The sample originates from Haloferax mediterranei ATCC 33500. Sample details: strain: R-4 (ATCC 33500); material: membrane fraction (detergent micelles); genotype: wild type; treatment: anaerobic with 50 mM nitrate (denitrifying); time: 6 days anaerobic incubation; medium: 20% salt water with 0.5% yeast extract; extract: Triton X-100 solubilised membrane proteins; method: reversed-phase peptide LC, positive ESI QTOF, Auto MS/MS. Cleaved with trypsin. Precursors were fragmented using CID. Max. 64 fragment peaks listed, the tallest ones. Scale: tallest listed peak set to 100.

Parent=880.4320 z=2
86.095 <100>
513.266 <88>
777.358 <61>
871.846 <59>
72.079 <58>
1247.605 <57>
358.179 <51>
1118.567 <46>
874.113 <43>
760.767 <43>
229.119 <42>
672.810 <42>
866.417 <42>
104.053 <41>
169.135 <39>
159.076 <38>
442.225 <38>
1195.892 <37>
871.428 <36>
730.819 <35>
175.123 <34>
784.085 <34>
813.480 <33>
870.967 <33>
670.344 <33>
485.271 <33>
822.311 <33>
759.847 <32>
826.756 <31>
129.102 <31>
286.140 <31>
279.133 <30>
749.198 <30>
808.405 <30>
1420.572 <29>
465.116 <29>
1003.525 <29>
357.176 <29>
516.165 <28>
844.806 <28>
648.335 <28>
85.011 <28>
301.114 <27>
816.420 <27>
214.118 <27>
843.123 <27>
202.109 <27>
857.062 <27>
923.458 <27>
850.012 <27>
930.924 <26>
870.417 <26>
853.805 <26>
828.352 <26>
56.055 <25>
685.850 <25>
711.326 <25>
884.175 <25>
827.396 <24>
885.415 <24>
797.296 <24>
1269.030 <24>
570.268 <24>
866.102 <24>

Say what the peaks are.
777.36 is y7; 1003.53 is y9; 1118.57 is y10; 1247.61 is y11; 759.85 is y14++; 357.18 is b4; 513.27 is b6; 870.42 is b9; 129.10 is y1-H2O; 485.27 is a6; 871.43 is prec-H2O++; 286.14 is int. GLD; 72.08 is Imm-V; 86.10 is Imm-L/I

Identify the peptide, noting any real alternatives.
AGLDGVEDLLESIDADK [99%]

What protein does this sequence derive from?
Sulfatase N-terminal domain-containing protein (C439_12554, M0IST6), residues 222 to 238; number of other genes with the same peptide: 1.

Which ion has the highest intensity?
The peak at m/z 86.095 is Imm-L/I: the immonium ion of leucine or isoleucine.